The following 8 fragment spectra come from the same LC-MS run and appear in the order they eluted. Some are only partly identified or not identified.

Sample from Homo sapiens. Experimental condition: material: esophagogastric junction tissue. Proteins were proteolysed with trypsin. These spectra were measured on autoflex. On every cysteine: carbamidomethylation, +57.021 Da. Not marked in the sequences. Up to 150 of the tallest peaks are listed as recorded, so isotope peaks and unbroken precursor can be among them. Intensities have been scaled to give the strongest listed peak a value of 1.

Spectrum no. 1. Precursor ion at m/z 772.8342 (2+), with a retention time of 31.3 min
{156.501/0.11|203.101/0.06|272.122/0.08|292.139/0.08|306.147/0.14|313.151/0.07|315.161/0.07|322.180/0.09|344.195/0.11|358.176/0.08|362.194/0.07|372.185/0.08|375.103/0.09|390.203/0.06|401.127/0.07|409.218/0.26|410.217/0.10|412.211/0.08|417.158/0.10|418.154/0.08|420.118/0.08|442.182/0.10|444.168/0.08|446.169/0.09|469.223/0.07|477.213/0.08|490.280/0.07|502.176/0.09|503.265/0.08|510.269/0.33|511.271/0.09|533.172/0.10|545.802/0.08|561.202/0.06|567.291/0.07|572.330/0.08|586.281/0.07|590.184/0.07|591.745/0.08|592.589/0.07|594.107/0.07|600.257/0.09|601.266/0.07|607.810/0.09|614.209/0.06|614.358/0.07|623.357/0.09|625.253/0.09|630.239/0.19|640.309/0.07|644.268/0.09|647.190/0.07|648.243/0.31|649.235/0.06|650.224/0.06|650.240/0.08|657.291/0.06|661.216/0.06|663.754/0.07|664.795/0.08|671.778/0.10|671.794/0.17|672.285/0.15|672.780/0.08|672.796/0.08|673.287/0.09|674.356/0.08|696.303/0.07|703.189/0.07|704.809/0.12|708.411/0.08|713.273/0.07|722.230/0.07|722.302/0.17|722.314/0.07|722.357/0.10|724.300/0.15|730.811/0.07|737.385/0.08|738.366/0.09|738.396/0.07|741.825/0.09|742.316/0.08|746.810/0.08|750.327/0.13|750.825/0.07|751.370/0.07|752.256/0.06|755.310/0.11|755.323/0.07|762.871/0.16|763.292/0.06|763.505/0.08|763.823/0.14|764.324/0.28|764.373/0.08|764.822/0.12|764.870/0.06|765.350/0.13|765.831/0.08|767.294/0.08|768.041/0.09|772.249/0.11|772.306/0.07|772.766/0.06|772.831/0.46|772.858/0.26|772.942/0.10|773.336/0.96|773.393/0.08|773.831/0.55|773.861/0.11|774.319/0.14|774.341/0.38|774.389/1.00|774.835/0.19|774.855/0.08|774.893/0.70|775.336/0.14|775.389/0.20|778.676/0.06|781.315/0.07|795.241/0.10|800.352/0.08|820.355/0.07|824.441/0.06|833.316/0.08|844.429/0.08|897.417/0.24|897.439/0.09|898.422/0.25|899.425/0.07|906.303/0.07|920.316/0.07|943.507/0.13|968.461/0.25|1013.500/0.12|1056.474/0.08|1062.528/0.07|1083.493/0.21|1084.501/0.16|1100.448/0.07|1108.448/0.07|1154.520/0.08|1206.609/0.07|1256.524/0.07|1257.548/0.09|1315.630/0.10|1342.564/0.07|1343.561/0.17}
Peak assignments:
ion	m/z
y3	409.218
y4	510.269
y5	623.357
y6	737.385
y7	897.417
y8	968.461
y9	1083.493
y12	1342.564
y12++	671.794
y13++	722.314
b2	203.101
b7	648.243
b3-H2O	272.122
b5-H2O	444.168
b7-H2O	630.239
precursor-H2O++	763.823
precursor-NH3++	764.324
precursor++	772.831
y3 iso1	410.217
y4 iso1	511.271
precursor-NH3++ iso1	764.822
y7 iso1	898.422
y7 iso2	899.425
y9 iso1	1084.501
Proposed sequence: TTSGDDACNLTSFR [0.99]
Share of listed intensity explained: 22%
From protein: Dedicator of cytokinesis protein 7 (DOCK7, Q96N67)

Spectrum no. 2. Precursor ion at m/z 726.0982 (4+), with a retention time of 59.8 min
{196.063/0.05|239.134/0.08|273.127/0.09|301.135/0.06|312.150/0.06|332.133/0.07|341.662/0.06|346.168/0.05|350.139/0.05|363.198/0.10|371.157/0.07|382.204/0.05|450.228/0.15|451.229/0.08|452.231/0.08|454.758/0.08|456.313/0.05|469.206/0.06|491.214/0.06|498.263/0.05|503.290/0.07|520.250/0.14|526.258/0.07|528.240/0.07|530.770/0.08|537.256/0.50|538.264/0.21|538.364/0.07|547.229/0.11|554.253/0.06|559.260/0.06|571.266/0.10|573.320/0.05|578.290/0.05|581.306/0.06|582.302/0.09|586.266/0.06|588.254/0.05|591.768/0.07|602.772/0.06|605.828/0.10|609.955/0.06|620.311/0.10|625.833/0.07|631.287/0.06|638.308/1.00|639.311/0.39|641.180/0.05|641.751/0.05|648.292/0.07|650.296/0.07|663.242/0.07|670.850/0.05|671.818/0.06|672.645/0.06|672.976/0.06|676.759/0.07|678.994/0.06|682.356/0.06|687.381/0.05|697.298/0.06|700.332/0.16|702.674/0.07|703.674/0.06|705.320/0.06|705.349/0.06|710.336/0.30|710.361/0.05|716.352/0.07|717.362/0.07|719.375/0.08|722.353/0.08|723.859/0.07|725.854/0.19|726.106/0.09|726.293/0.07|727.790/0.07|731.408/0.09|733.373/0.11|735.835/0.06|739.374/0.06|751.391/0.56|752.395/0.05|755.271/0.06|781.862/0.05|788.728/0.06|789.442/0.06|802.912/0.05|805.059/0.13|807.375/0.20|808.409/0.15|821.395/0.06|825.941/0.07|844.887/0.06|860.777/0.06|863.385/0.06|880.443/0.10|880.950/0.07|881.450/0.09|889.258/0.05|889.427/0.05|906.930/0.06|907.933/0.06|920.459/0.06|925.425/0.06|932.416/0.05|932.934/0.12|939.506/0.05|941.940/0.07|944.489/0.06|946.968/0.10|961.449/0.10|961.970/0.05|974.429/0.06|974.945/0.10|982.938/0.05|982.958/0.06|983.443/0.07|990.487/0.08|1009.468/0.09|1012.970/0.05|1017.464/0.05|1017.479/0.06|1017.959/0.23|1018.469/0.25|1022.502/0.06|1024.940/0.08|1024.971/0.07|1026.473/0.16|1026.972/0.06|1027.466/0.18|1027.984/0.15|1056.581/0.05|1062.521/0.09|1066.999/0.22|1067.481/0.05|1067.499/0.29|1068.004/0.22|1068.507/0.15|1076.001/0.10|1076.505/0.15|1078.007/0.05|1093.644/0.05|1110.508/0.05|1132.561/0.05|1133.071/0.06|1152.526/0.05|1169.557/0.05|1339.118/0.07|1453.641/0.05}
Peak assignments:
ion	m/z
y3	363.198
y4	450.228
y5	537.256
y6	638.308
y7	751.391
b6	581.306
b7	710.336
b14++	807.375
b16++	932.416
b17++	982.958
b18++	1026.473
b19++	1076.001
b20++	1132.561
y3-NH3	346.168
y6-H2O	620.311
y7-H2O	733.373
y9-NH3	920.459
y16-H2O++	906.930
y20-NH3++	1152.526
b11-H2O++	591.768
b18-H2O++	1017.479
b19-H2O++	1066.999
precursor++++	726.106
int(EPYT)	491.214
y4 iso1	451.229
y5 iso1	538.264
y6 iso1	639.311
y7 iso1	752.395
b18++ iso1	1026.972
b19-H2O++ iso1	1067.499
b19-H2O++ iso2	1068.004
b19-H2O++ iso3	1068.507
b19++ iso1	1076.505
b20++ iso1	1133.071
Proposed sequence: GSSVHIEPYTELYHYSTSVITSSSTR [0.90]
Share of listed intensity explained: 40%
From protein: Nidogen-1 (NID1, P14543)

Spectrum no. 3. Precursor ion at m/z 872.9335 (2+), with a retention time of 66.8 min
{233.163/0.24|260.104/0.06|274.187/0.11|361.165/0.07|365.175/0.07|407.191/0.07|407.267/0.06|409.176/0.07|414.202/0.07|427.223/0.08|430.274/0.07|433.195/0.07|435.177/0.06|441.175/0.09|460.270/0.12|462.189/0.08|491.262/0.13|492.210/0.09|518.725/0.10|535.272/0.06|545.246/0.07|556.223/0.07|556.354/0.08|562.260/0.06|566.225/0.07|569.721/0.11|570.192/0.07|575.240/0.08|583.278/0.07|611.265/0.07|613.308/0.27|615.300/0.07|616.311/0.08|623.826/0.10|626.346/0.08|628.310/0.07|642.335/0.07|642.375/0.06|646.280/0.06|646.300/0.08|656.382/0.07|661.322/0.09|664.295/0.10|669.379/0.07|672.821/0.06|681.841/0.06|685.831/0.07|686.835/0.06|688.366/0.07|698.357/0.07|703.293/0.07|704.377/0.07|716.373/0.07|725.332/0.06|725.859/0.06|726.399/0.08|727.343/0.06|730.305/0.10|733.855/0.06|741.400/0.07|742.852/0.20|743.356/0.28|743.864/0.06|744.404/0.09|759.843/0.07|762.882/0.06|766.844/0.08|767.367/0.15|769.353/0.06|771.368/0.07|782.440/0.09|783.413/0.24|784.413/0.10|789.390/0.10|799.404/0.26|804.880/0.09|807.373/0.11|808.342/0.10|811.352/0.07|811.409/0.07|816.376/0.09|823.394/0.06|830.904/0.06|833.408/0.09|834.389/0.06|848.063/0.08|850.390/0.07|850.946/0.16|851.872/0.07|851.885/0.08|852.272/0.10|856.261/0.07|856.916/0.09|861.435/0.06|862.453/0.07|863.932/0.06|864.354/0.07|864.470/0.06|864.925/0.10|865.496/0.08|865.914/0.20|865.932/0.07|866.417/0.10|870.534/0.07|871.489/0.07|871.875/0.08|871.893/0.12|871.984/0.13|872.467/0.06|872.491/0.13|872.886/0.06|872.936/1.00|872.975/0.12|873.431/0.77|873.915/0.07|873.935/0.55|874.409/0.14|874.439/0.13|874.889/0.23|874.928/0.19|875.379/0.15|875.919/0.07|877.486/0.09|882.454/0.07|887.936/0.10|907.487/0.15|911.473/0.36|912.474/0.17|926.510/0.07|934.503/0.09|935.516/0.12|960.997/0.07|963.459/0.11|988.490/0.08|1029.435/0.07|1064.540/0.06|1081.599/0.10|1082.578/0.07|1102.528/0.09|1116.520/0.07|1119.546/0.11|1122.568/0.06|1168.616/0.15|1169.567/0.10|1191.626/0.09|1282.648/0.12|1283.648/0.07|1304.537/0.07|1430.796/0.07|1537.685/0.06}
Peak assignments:
ion	m/z
y4	613.308
y5	726.399
y6	783.413
y7	911.473
y9	1081.599
y10	1168.616
y11	1282.648
y13++	742.852
y14++	799.404
b6	664.295
b8	834.389
y9-NH3	1064.540
y13-H2O++	733.855
b6-H2O	646.280
b7-H2O	703.293
b8-H2O	816.376
a2	233.163
precursor-H2O++	863.932
precursor++	872.936
y13++ iso1	743.356
y13++ iso2	743.864
y6 iso1	784.413
precursor++ iso1	873.431
precursor++ iso2	873.935
precursor++ iso3	874.439
y7 iso1	912.474
y11 iso1	1283.648
Proposed sequence: FLN[Deamidated]SNSGLQGLQFYR [0.90]; FLNSN[Deamidated]SGLQGLQFYR [0.05]
Positional isomers that this scan does not fully resolve.
Share of listed intensity explained: 35%
From protein: Mucin-4 (MUC4, Q99102)

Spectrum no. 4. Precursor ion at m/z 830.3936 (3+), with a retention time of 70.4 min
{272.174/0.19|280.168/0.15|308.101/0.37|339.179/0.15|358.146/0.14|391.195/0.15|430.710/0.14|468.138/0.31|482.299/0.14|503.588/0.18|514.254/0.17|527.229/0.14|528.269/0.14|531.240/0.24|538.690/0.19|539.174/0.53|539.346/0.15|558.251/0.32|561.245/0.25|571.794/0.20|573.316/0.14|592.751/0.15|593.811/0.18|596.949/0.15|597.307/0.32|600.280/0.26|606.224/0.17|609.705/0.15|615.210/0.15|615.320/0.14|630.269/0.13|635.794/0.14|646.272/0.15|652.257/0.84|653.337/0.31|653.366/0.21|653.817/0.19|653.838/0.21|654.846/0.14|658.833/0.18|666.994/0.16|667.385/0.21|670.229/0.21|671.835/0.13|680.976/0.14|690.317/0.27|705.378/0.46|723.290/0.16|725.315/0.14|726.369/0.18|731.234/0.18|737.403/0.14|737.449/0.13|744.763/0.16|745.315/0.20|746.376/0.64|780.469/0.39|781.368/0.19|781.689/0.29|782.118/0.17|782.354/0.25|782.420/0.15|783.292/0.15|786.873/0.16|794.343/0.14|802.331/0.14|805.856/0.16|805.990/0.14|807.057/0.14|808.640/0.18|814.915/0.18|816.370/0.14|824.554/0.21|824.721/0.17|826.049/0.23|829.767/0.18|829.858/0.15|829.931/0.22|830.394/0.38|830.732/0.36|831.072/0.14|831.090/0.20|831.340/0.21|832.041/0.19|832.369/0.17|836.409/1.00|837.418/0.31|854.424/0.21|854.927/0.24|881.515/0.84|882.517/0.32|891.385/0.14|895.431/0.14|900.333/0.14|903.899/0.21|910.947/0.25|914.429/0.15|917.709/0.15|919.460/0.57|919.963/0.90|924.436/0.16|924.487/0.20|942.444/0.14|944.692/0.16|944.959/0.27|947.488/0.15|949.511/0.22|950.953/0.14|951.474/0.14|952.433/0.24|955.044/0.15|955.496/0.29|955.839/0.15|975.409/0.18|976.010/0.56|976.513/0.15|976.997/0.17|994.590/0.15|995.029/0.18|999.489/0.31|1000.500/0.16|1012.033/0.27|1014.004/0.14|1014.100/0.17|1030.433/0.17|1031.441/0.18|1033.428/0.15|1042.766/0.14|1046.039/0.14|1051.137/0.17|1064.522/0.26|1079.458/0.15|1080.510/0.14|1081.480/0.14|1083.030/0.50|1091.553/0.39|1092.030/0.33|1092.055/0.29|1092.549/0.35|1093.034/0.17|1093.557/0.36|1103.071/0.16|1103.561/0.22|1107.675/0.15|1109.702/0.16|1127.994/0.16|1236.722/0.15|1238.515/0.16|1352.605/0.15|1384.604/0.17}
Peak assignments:
ion	m/z
y5	667.385
y6	780.469
y7	881.515
y8	994.590
y9	1107.675
y10	1236.722
y15++	919.460
y16++	976.010
y18++	1091.553
y19+++	781.368
b2	308.101
b3	468.138
b4	539.174
b5	652.257
y15-NH3++	910.947
y18-NH3++	1083.030
precursor-NH3+++	824.721
precursor+++	830.394
precursor+++ iso1	830.732
precursor+++ iso2	831.072
y7 iso1	882.517
y15++ iso1	919.963
y16++ iso1	976.513
y18++ iso1	1092.055
y18++ iso2	1092.549
Proposed sequence: FCCAIEDQDNELITLEIIHR [0.99]
Share of listed intensity explained: 28%
From protein: AP-1 complex subunit sigma-2 (AP1S2, P56377)

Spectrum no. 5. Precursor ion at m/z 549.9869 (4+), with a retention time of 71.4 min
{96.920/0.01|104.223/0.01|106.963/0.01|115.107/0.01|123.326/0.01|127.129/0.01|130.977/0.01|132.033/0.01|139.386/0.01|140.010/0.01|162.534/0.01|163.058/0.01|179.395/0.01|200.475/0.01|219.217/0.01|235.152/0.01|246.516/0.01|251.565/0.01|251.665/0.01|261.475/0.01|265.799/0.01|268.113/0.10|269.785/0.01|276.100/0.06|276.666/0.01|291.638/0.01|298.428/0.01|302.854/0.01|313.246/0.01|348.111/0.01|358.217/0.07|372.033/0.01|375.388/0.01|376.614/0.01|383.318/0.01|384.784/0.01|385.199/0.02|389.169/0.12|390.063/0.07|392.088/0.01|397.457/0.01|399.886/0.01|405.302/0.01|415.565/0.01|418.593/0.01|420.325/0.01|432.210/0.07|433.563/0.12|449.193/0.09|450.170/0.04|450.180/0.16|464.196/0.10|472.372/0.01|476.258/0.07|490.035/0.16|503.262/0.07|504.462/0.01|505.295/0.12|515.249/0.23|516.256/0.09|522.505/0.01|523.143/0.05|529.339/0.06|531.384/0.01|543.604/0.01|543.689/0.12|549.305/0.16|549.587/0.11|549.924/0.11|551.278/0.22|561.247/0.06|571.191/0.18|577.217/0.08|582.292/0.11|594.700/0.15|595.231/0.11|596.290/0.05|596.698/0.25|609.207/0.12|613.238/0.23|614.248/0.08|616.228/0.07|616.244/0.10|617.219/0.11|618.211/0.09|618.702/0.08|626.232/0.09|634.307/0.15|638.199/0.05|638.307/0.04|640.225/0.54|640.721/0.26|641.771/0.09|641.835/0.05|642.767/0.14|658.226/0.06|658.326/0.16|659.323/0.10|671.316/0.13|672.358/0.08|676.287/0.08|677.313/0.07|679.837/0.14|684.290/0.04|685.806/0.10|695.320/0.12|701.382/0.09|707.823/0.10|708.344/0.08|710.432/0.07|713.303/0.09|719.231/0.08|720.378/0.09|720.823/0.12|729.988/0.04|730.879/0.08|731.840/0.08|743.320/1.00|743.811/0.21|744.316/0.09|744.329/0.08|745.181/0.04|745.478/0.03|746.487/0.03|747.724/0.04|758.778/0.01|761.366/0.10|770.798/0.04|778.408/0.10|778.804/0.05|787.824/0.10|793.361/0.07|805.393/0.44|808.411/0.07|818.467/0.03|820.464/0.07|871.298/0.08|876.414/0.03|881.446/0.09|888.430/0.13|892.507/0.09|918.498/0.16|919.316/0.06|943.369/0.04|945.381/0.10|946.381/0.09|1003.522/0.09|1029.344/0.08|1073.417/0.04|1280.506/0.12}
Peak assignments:
ion	m/z
y3	450.180
y4	613.238
y10++	640.225
b5	658.326
b6	805.393
b7	918.498
b11++	685.806
b12++	743.320
y4-H2O	595.231
y10++ iso1	640.721
b5 iso1	659.323
Proposed sequence: FHYLPFLPSTEDVYDCR and a calcium ion in place of two protons (+37.947 Da), position not fixed by the fragments [0.40]

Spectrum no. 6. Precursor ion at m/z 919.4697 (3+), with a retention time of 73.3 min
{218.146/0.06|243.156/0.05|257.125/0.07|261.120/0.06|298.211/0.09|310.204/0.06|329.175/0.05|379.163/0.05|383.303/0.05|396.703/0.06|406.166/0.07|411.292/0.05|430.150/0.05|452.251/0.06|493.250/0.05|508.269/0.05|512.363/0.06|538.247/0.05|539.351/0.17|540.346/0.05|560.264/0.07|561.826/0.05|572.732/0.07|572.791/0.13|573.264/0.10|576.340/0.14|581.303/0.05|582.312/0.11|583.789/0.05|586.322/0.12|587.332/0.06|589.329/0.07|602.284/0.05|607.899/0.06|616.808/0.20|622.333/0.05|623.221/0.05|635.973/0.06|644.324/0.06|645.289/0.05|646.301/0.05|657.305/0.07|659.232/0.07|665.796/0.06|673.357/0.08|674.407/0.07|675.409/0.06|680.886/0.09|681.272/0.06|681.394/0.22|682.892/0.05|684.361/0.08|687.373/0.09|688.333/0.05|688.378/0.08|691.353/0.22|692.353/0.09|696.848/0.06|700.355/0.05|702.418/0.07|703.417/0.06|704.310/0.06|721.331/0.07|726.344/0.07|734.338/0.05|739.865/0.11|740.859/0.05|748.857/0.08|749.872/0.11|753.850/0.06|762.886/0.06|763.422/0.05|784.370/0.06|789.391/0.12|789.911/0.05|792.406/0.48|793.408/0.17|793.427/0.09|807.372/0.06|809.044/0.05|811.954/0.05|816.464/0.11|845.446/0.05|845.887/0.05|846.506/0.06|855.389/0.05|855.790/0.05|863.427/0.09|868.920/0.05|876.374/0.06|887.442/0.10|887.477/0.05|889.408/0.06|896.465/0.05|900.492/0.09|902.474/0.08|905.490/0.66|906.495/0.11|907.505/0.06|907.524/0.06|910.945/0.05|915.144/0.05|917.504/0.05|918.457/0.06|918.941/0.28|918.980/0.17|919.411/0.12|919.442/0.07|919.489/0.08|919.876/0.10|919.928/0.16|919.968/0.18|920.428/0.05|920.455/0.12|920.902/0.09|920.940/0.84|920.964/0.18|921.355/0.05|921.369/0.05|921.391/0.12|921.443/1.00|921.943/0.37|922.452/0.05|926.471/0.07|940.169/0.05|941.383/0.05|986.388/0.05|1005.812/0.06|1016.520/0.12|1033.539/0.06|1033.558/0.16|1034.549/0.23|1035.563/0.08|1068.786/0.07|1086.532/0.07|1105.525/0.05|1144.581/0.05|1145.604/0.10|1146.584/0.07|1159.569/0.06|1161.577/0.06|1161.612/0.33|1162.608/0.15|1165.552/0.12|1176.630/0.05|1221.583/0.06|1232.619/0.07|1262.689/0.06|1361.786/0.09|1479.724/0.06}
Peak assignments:
ion	m/z
y5	576.340
y6	691.353
y7	792.406
y7++	396.703
y8	905.490
y9	1033.558
y10	1161.612
y10++	581.303
y13++	762.886
b3	298.211
b4	411.292
b5	539.351
b6	702.418
b7	816.464
b8	917.504
b10	1161.577
b11	1232.619
y6-H2O	673.357
y8-H2O	887.477
y9-NH3	1016.520
y9-H2O++	508.269
y10-NH3	1144.581
y10-NH3++	572.791
y11-NH3++	622.333
y14-NH3++	789.911
y21-NH3++	1221.583
b8-NH3	900.492
b13-NH3	1479.724
a4	383.303
y6 iso1	692.353
b6 iso1	703.417
y7 iso1	793.408
y8 iso1	906.495
y8 iso2	907.505
y10 iso1	1162.608
Proposed sequence: AILLQYNTEDAYTVQQLTDSTQIK [0.99]
Share of listed intensity explained: 28%
From protein: Cullin-1 (CUL1, Q13616)

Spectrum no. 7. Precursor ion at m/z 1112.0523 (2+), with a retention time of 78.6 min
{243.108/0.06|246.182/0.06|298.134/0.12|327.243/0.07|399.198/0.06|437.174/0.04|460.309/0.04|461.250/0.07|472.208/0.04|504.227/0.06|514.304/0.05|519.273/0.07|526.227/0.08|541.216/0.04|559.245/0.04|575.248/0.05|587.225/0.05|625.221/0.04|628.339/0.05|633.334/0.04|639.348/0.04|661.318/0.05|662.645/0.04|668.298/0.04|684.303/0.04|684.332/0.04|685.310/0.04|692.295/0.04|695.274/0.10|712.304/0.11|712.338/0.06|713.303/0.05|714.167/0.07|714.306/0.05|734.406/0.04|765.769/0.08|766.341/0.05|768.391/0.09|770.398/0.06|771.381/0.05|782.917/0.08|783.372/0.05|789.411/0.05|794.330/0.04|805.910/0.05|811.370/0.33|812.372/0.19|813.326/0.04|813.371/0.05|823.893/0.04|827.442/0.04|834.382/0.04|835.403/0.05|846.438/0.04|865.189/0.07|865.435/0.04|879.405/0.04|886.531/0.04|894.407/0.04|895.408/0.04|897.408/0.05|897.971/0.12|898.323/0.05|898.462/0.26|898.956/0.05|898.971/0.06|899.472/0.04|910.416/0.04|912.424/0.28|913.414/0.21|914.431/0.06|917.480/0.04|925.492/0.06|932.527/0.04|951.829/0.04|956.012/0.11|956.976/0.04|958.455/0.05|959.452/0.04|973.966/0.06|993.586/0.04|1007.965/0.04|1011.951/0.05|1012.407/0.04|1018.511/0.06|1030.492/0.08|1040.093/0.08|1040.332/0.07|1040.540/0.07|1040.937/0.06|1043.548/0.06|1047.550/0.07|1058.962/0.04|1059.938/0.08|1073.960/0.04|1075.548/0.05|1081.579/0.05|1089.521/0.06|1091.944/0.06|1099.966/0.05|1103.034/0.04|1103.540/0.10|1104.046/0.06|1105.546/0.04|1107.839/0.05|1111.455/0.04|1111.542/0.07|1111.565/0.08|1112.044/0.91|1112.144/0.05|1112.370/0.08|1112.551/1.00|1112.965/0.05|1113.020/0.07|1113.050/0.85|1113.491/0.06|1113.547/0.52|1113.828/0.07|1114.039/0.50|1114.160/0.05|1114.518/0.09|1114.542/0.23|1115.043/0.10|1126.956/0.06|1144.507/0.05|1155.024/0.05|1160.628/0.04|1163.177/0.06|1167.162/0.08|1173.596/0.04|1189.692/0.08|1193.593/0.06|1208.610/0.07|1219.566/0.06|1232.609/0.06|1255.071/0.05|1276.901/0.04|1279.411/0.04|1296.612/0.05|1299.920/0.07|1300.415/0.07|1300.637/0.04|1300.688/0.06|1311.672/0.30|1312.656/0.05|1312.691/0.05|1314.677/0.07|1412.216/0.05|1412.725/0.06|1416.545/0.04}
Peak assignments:
ion	m/z
y2	243.108
y4	399.198
y9	1030.492
y12	1311.672
y16++	897.971
b5	526.227
b6	712.304
b7	811.370
b8	912.424
b11	1193.593
b6-NH3	695.274
b8-H2O	894.407
b8-NH3	895.408
b10-NH3	1105.546
precursor-H2O++	1103.034
precursor-NH3++	1103.540
precursor++	1112.044
b6 iso1	713.303
b7 iso1	812.372
b7 iso2	813.371
precursor-NH3++ iso1	1104.046
precursor++ iso1	1112.551
precursor++ iso2	1113.050
precursor++ iso3	1113.547
Proposed sequence: AENNPWVTPIADQFQLGVSH [0.45]

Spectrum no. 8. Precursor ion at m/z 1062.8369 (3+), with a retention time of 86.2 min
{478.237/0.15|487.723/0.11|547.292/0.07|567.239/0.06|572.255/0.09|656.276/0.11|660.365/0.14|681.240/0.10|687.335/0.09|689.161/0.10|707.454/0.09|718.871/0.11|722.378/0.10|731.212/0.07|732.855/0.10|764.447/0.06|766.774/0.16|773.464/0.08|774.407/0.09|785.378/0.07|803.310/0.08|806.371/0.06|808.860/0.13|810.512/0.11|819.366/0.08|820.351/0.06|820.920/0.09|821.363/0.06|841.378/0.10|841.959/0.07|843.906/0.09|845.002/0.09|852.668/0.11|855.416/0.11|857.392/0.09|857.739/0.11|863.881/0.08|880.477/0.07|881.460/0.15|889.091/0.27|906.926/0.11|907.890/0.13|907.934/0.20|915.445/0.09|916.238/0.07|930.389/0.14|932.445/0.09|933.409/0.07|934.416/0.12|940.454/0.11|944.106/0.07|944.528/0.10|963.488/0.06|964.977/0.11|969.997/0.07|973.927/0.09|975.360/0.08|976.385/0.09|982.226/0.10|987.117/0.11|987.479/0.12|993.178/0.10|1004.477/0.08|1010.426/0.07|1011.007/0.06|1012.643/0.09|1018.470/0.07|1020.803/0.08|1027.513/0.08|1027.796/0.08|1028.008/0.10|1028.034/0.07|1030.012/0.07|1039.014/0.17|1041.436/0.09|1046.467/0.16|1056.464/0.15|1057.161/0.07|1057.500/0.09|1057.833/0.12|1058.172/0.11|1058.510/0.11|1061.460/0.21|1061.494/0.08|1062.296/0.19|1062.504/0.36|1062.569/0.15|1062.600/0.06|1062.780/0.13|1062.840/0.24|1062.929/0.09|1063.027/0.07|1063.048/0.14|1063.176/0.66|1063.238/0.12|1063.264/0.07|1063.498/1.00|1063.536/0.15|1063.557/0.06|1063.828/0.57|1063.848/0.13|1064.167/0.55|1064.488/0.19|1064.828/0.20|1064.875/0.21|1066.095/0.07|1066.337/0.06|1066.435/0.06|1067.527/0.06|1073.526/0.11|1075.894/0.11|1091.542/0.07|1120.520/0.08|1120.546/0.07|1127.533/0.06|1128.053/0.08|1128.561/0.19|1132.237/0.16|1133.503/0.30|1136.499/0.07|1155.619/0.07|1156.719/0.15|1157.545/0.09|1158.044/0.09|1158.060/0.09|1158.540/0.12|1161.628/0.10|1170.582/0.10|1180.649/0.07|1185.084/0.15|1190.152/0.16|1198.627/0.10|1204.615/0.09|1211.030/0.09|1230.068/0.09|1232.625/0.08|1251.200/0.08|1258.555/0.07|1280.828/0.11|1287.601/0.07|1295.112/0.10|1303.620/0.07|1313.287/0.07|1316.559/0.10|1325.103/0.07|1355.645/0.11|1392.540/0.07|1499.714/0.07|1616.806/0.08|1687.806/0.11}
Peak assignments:
ion	m/z
y7	819.366
y11	1133.503
y16	1687.806
b14	1499.714
b18++	963.488
b19++	1027.513
b21++	1091.542
b26++	1355.645
y22-NH3++	1157.545
b15-NH3++	806.371
precursor-NH3+++	1057.161
precursor+++	1062.840
b19++ iso1	1028.008
precursor-NH3+++ iso1	1057.500
precursor-NH3+++ iso2	1057.833
precursor-NH3+++ iso3	1058.172
y22-NH3++ iso1	1158.044
y22-NH3++ iso2	1158.540
Proposed sequence: KHSADVMSEMAQIAEALLQAGAN[Deamidated]PNMQDSK [0.35]; KHSADVMSEMAQIAEALLQAGANPNMQDSK at M+1 [0.05]
The 1 Da shift has two readings: isotope or deamidation.